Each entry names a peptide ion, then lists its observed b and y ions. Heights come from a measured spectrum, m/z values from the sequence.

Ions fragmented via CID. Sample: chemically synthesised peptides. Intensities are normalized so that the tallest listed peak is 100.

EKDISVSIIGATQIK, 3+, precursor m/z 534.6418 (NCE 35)
187.09 | 2 b3(2+)
243.63 | 2 b4(2+)
245.16 | 2 y4(2+)
258.14 | 3 b2
260.20 | 6 y2
287.15 | 1 b5(2+)
309.18 | 1 y6(2+)
336.68 | 2 b6(2+)
365.73 | 21 y7(2+)
373.17 | 3 b3
380.20 | 3 b7(2+)
388.26 | 10 y3
422.27 | 8 y8(2+)
436.74 | 23 b8(2+)
486.26 | 4 b4
489.30 | 16 y4
493.28 | 72 b9(2+)
515.32 | 23 y10(2+)
521.79 | 15 b10(2+)
557.31 | 8 b11(2+)
558.83 | 10 y11(2+)
560.34 | 18 y5
573.29 | 19 b5
607.83 | 6 b12(2+)
615.38 | 5 y12(2+)
617.36 | 100 y6
671.86 | 56 b13(2+)
672.36 | 19 b6
728.41 | 20 b14(2+)
730.45 | 27 y7
759.39 | 8 b7
843.53 | 3 y8
872.47 | 23 b8
930.56 | 1 y9
985.56 | 1 b9
1029.63 | 1 y10
1042.58 | 1 b10
1116.66 | 1 y11

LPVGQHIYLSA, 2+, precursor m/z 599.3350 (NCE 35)
177.09 | 11 y2
211.14 | 3 b2
290.17 | 11 y3
310.21 | 6 b3
316.68 | 1 b6(2+)
352.19 | 1 y6(2+)
367.23 | 1 b4
373.22 | 6 b7(2+)
453.23 | 13 y4
454.75 | 89 b8(2+)
494.27 | 5 y9(2+)
495.29 | 6 b5
511.30 | 66 b9(2+)
542.79 | 29 y10(2+)
554.81 | 100 b10(2+)
566.32 | 7 y5
632.35 | 16 b6
703.38 | 7 y6
745.44 | 48 b7
831.44 | 1 y7
888.46 | 14 y8
908.50 | 75 b8
987.53 | 9 y9
1021.58 | 76 b9
1084.58 | 1 y10
1108.61 | 1 b10

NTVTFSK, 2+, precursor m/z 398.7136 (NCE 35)
147.11 | 2 y1
216.10 | 47 b2
234.14 | 4 y2
291.17 | 1 y5(2+)
315.17 | 11 b3
341.69 | 7 y6(2+)
381.21 | 14 y3
416.21 | 2 b4
482.26 | 41 y4
563.28 | 1 b5
581.33 | 100 y5
650.31 | 1 b6
682.38 | 4 y6

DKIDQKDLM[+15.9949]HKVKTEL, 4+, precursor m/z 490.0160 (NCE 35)
179.11 | 1 b3(2+)
239.82 | 2 y6(3+)
244.13 | 5 b2
261.14 | 2 y2
281.81 | 1 b7(3+)
295.18 | 1 y5(2+)
300.65 | 1 b5(2+)
357.21 | 9 b3
359.23 | 7 y6(2+)
362.19 | 3 y3
364.70 | 2 b6(2+)
368.52 | 1 b9(3+)
372.21 | 2 y9(3+)
410.56 | 6 y10(3+)
414.20 | 3 b10(3+)
422.21 | 4 b7(2+)
427.76 | 5 y7(2+)
453.26 | 10 y11(3+)
456.90 | 23 b11(3+)
472.24 | 100 b4
478.76 | 13 b8(2+)
489.93 | 1 b12(3+)
490.29 | 1 y4
495.94 | 5 y12(3+)
501.28 | 4 y8(2+)
534.28 | 5 y13(3+)
552.27 | 1 b9(2+)
557.82 | 10 y9(2+)
566.31 | 3 b14(3+)
571.98 | 15 y14(3+)
589.36 | 13 y5
600.30 | 3 b5
609.32 | 11 b15(3+)
614.68 | 1 y15(3+)
615.33 | 29 y10(2+)
679.38 | 6 y11(2+)
717.45 | 4 y6
728.39 | 1 b6
734.38 | 5 b12(2+)
743.41 | 1 y12(2+)
800.92 | 2 y13(2+)
843.42 | 1 b7
854.51 | 1 y7
956.50 | 1 b8
1001.54 | 1 y8

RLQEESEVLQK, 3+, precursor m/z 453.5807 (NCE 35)
138.09 | 1 y2(2+)
147.11 | 22 y1
199.63 | 14 b3(2+)
244.17 | 9 y4(2+)
264.15 | 18 b4(2+)
270.19 | 31 b2
275.17 | 22 y2
308.69 | 5 y5(2+)
328.67 | 82 b5(2+)
352.20 | 69 y6(2+)
372.19 | 44 b6(2+)
388.26 | 78 y3
398.25 | 65 b3
416.72 | 14 y7(2+)
436.71 | 48 b7(2+)
481.25 | 8 y8(2+)
486.24 | 76 b8(2+)
487.32 | 78 y4
527.29 | 54 b4
542.79 | 88 b9(2+)
545.27 | 4 y9(2+)
606.81 | 89 b10(2+)
616.37 | 66 y5
656.34 | 41 b5
703.40 | 100 y6
743.37 | 9 b6
832.44 | 6 y7
872.41 | 18 b7
961.48 | 1 y8
971.48 | 11 b8
1084.56 | 1 b9

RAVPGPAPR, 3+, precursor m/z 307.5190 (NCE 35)
136.59 | 1 y2(2+)
164.11 | 1 b3(2+)
172.11 | 1 y3(2+)
175.12 | 5 y1
212.64 | 16 b4(2+)
220.63 | 100 y4(2+)
228.15 | 2 b2
241.15 | 26 b5(2+)
249.15 | 1 y5(2+)
272.17 | 18 y2
289.67 | 18 b6(2+)
297.67 | 35 y6(2+)
325.19 | 30 b7(2+)
327.21 | 38 b3
343.21 | 14 y3
347.21 | 2 y7(2+)
382.72 | 1 y8(2+)
424.27 | 1 b4
440.26 | 28 y4
481.29 | 57 b5
497.28 | 10 y5
594.34 | 1 y6
649.38 | 1 b7

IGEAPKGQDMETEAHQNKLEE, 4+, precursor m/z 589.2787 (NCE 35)
171.11 | 1 b2
277.10 | 1 y2
298.67 | 1 b6(2+)
300.16 | 2 b3
323.50 | 1 y8(3+)
327.18 | 1 b7(2+)
366.51 | 1 y9(3+)
371.19 | 3 b4
380.70 | 1 y6(2+)
390.19 | 1 y3
391.21 | 1 b8(2+)
400.19 | 1 y10(3+)
443.21 | 1 y11(3+)
448.73 | 1 b9(2+)
449.22 | 2 y7(2+)
468.25 | 1 b5
484.74 | 4 y8(2+)
486.89 | 1 y12(3+)
514.25 | 1 b10(2+)
518.28 | 1 y4
525.23 | 1 y13(3+)
532.24 | 1 b15(3+)
549.26 | 1 y9(2+)
574.93 | 1 b16(3+)
578.77 | 1 b11(2+)
596.34 | 1 b6
599.79 | 3 y10(2+)
612.94 | 1 b17(3+)
629.29 | 1 b12(2+)
629.62 | 2 y16(3+)
632.33 | 1 y5
653.36 | 1 b7
655.64 | 3 b18(3+)
664.31 | 9 y11(2+)
693.34 | 1 b19(3+)
693.81 | 2 b13(2+)
729.33 | 100 b14(2+)
736.35 | 3 b20(3+)
760.38 | 2 y6
781.42 | 1 b8
787.34 | 4 y13(2+)
797.86 | 1 b15(2+)
851.37 | 1 y14(2+)
879.88 | 2 y15(2+)
896.45 | 1 b9
897.44 | 1 y7
918.91 | 1 b17(2+)
943.93 | 1 y16(2+)
968.48 | 1 y8
982.96 | 2 b18(2+)
992.46 | 1 y17(2+)
1027.49 | 1 b10
1039.50 | 1 b19(2+)
1097.52 | 1 y9
1156.53 | 1 b11
1198.57 | 1 y10
1327.61 | 1 y11
1722.78 | 1 b16

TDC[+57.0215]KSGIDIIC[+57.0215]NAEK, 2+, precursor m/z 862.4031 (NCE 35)
276.16 | 1 y2
347.19 | 1 y3
377.11 | 5 b3
424.22 | 1 y7(2+)
439.19 | 3 b8(2+)
461.24 | 5 y4
495.73 | 1 b9(2+)
505.21 | 5 b4
538.28 | 1 y9(2+)
552.27 | 1 b10(2+)
592.24 | 9 b5
621.27 | 17 y5
632.29 | 3 b11(2+)
649.26 | 3 b6
674.35 | 6 y12(2+)
689.31 | 2 b12(2+)
724.83 | 5 b13(2+)
734.35 | 24 y6
754.37 | 100 y13(2+)
762.35 | 14 b7
789.35 | 10 b14(2+)
811.88 | 7 y14(2+)
847.43 | 40 y7
877.37 | 12 b8
962.46 | 22 y8
990.46 | 9 b9
1075.55 | 6 y9
1103.54 | 13 b10
1132.57 | 22 y10
1219.60 | 38 y11
1263.57 | 2 b11
1347.69 | 4 y12
1377.61 | 3 b12
1448.65 | 4 b13
1507.72 | 1 y13
1577.69 | 6 b14

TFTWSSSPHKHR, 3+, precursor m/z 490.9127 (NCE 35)
175.12 | 1 y1
249.12 | 12 b2
289.17 | 1 y4(2+)
312.18 | 1 y2
337.70 | 1 y5(2+)
350.17 | 2 b3
381.21 | 1 y6(2+)
424.73 | 3 y7(2+)
440.27 | 1 y3
468.24 | 15 y8(2+)
536.25 | 1 b4
561.28 | 20 y9(2+)
577.33 | 1 y4
580.28 | 1 b10(2+)
611.81 | 100 y10(2+)
623.28 | 1 b5
648.81 | 1 b11(2+)
674.38 | 1 y5
685.34 | 2 y11(2+)
710.31 | 1 b6
761.42 | 1 y6
797.35 | 1 b7
848.45 | 1 y7
894.40 | 1 b8
935.48 | 1 y8
1031.46 | 1 b9
1159.55 | 1 b10

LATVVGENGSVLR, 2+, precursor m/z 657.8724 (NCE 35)
185.13 | 1 b2
286.18 | 7 b3
288.20 | 11 y2
323.19 | 1 y6(2+)
385.24 | 13 b4
387.27 | 7 y3
387.71 | 7 y7(2+)
416.22 | 1 y8(2+)
474.30 | 7 y4
484.31 | 22 b5
515.29 | 3 y10(2+)
531.32 | 13 y5
541.33 | 7 b6
565.81 | 18 y11(2+)
645.37 | 19 y6
670.38 | 1 b7
774.41 | 15 y7
784.42 | 4 b8
831.43 | 100 y8
841.44 | 3 b9
928.47 | 2 b10
930.50 | 55 y9
1027.54 | 7 b11
1029.57 | 7 y10
1130.62 | 3 y11
1140.63 | 6 b12
1201.65 | 1 y12

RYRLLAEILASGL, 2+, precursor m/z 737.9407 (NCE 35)
276.16 | 5 y3
320.17 | 2 b2
347.19 | 3 y4
387.24 | 5 b6(2+)
451.76 | 72 b7(2+)
460.28 | 7 y5
476.27 | 8 b3
508.31 | 21 b8(2+)
564.85 | 77 b9(2+)
573.36 | 10 y6
578.36 | 6 y11(2+)
589.36 | 8 b4
600.37 | 67 b10(2+)
643.88 | 30 b11(2+)
672.39 | 100 b12(2+)
702.40 | 12 y7
702.44 | 12 b5
773.44 | 8 y8
773.48 | 8 b6
886.52 | 18 y9
902.52 | 12 b7
999.61 | 20 y10
1015.60 | 4 b8
1128.69 | 4 b9
1155.71 | 5 y11
1199.73 | 3 b10
1286.76 | 1 b11
1318.77 | 6 y12
1343.78 | 2 b12

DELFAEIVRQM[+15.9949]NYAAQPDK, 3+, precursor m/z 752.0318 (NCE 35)
244.13 | 1 y4(2+)
245.08 | 10 b2
262.14 | 1 y2
315.17 | 1 y6(2+)
358.16 | 13 b3
359.19 | 17 y3
396.70 | 1 y7(2+)
453.72 | 2 y8(2+)
487.25 | 5 y4
505.23 | 8 b4
527.24 | 2 y9(2+)
537.28 | 5 b9(2+)
558.29 | 8 y5
576.27 | 8 b5
591.27 | 7 y10(2+)
601.31 | 5 b10(2+)
629.33 | 25 y6
669.32 | 33 y11(2+)
674.83 | 7 b11(2+)
705.31 | 8 b6
718.85 | 37 y12(2+)
731.85 | 17 b12(2+)
775.39 | 24 y13(2+)
792.39 | 7 y7
813.39 | 39 b13(2+)
818.39 | 20 b7
839.91 | 41 y14(2+)
848.90 | 8 b14(2+)
875.43 | 100 y15(2+)
884.42 | 15 b15(2+)
906.43 | 9 y8
917.46 | 16 b8
948.97 | 87 y16(2+)
996.98 | 6 b17(2+)
1005.51 | 42 y17(2+)
1053.47 | 3 y9
1054.49 | 9 b18(2+)
1073.56 | 6 b9
1181.53 | 6 y10
1201.62 | 2 b10
1337.63 | 1 y11
1348.66 | 1 b11
1462.70 | 1 b12
1625.76 | 1 b13
1767.84 | 1 b15
1896.93 | 1 y16

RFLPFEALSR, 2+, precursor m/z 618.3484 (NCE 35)
175.12 | 7 y1
262.15 | 8 y2
288.16 | 8 y5(2+)
304.18 | 8 b2
331.19 | 5 b5(2+)
375.24 | 5 y3
395.72 | 5 b6(2+)
410.22 | 10 y7(2+)
417.26 | 29 b3
431.23 | 10 b7(2+)
446.27 | 87 y4
514.31 | 10 b4
531.29 | 12 b9(2+)
540.30 | 12 y9(2+)
575.31 | 24 y5
661.38 | 13 b5
722.38 | 11 y6
790.42 | 100 b6
819.44 | 56 y7
861.46 | 54 b7
932.52 | 38 y8
974.55 | 60 b8
1061.58 | 40 b9
1079.59 | 60 y9